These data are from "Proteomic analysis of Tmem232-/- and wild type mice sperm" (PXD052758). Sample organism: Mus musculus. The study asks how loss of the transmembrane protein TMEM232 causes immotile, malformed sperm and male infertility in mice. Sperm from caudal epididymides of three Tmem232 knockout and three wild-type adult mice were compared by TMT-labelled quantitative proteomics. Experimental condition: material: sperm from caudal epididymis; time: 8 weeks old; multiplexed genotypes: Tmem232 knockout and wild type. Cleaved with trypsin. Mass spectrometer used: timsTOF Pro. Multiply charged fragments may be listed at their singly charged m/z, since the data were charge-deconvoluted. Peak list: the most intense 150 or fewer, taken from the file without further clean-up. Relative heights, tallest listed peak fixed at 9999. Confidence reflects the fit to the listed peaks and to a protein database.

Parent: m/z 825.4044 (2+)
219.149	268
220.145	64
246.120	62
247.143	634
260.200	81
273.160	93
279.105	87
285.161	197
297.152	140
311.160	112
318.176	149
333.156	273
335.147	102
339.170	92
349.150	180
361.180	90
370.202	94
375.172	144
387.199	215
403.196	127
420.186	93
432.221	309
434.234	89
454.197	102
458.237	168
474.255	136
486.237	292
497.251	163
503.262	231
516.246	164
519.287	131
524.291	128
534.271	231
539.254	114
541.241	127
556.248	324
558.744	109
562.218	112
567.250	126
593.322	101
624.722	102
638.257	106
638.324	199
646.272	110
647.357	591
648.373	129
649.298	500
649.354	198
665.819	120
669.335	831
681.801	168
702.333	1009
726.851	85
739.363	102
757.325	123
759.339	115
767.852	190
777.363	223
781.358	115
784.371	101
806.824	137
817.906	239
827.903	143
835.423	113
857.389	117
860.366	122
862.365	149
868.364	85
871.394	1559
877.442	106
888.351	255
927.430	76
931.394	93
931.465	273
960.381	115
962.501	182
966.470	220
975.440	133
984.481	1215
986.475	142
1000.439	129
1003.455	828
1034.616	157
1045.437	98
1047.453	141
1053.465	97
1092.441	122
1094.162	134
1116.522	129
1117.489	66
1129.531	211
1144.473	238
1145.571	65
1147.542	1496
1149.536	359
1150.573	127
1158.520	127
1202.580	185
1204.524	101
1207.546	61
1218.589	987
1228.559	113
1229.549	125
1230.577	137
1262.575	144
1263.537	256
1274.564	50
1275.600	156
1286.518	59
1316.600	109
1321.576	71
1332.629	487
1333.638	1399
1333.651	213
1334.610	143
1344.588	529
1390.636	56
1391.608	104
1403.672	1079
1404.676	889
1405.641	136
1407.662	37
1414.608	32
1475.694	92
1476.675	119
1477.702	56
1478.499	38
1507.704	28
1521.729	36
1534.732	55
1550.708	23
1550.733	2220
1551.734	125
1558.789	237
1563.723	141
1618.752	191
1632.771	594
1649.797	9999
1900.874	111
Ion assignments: 260.200: y2+, 534.271: y5+, 647.357: y6+, 784.371: y7+, 871.394: y8+, 984.481: y9+, 1147.542: y10+, 1218.589: y11+, 1332.629: y12+, 1403.672: y13+, 702.333: y13++, 1550.733: y14+, 247.143: b2+, 318.176: b3+, 432.221: b4+, 503.262: b5+, 1003.455: b9+, 1116.522: b10+, 1230.577: b12+, 403.196: y3-NH3+, 966.470: y9-H2O+, 1129.531: y10-H2O+, 486.237: b5-NH3+, 649.298: b6-NH3+, 219.149: a2+, 1202.580: a12+, 1649.797: p+, 333.156: int FAN, 349.150: int NAY, 420.186: int ANAY, 1404.676: y13+ M+1, 1551.734: y14+ M+1
Match: VFANAYLSDLGGC(cam)IK and a sodium ion in place of a proton (+21.982 Da), position not fixed by the fragments
Probability correct: 90%
Competing matches: none in contention
Protein match: Aldehyde dehydrogenase 1A1 (Aldh1a1, P24549)
Residues: 114-128
Taxon: Mus musculus
Precursor neutral mass: 1648.794 Da